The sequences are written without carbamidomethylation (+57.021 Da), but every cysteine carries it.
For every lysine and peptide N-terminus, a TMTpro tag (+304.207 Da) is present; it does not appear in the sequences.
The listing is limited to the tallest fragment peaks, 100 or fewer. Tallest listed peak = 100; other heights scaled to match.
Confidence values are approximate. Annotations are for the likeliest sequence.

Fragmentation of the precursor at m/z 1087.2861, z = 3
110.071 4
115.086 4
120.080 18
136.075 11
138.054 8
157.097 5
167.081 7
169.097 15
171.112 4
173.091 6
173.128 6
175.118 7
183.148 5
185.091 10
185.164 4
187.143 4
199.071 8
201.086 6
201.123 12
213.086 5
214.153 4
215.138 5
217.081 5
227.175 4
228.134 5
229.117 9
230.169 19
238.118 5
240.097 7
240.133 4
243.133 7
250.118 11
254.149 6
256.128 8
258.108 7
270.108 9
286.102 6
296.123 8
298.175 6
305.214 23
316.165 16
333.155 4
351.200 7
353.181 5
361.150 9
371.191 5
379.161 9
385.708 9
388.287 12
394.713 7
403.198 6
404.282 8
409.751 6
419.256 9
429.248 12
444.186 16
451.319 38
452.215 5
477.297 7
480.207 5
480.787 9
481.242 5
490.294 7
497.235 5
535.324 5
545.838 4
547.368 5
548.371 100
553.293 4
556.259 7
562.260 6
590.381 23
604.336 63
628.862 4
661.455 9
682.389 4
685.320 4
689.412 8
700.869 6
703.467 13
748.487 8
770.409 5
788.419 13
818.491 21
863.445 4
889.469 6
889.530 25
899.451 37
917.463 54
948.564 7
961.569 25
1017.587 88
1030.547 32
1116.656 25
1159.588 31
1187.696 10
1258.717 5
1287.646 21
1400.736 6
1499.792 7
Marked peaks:
- y1 +K, 451.32
- y2 +P, 548.37
- y3 +L, 661.46
- y4 +S, 748.49
- y6 +AE, 948.56
- b1 +N, 419.26
- b2 +A, 490.29
- b3 +N, 604.34
- b5 +PS, 788.42
- b6 +E, 917.46
- b7 +L, 1030.55
- b8 +E, 1159.59
- b9 +Q, 1287.65
- b10 +I, 1400.74
- b11 +V, 1499.79
- b5-H2O, 770.41
- b6-H2O, 899.45
- a6, 889.47
- internal SPA-H2O, 238.12
- internal SPA, 256.13
- internal LSP, 298.18
- internal PAF, 316.17
- internal LEQ-H2O, 353.18
- internal LEQ, 371.19
- internal SPAF, 403.20
- internal PAFI, 429.25
- internal PSELE, 556.26
- imm. F, 120.08
- whole tag, 305.21
Peptide call: NANPSELEQIVLSPAFILAAESLPK (99%)
Modifications: only the fixed ones
Calculated mass: 3258.8361 Da
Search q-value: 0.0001
Residues whose order the peaks leave open: P4-S5, L12-A19, A20-E21

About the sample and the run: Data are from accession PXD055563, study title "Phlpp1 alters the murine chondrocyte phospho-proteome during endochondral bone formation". Species: Mus musculus. The enzyme used for digestion was trypsin. Run on Orbitrap Fusion Lumos.